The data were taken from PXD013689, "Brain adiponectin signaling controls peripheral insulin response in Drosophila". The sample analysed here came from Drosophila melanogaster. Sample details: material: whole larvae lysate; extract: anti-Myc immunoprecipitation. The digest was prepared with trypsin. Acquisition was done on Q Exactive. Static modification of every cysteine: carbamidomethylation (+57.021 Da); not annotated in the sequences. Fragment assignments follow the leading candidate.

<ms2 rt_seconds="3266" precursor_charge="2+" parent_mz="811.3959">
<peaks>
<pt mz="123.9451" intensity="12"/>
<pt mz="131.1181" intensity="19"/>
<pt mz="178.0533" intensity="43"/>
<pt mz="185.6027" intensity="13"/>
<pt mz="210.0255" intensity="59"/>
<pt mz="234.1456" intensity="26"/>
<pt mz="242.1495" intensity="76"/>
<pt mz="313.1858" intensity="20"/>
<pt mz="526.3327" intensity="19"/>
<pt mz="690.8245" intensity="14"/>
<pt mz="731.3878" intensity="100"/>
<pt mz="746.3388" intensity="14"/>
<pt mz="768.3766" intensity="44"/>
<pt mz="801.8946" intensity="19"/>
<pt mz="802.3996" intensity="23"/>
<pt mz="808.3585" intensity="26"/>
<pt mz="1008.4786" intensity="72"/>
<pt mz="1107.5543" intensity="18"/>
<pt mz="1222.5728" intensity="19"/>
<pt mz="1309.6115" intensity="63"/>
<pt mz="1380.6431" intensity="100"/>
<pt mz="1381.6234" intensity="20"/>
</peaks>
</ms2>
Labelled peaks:
* 234.1456 = y_2
* 808.3585 = y_7
* 1008.4786 = y_9
* 1107.5543 = y_10
* 1222.5728 = y_11
* 1309.6115 = y_12
* 1380.6431 = y_13
* 690.8245 = y_13++
* 242.1495 = b_2
* 313.1858 = b_3
* 746.3388 = y_14-NH3++
* 802.3996 = prec-H2O++
Matches:
  IQASDVSINCGKDSK, probability 99%
Molecular formula: C65H112N20O26S
Mass error: -0.3 ppm
Explained intensity: 58%
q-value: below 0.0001
Neutral mass: 1620.777 Da
Stretches of unproven order: I1-Q2, S7-I8, N9-D13, S14-K15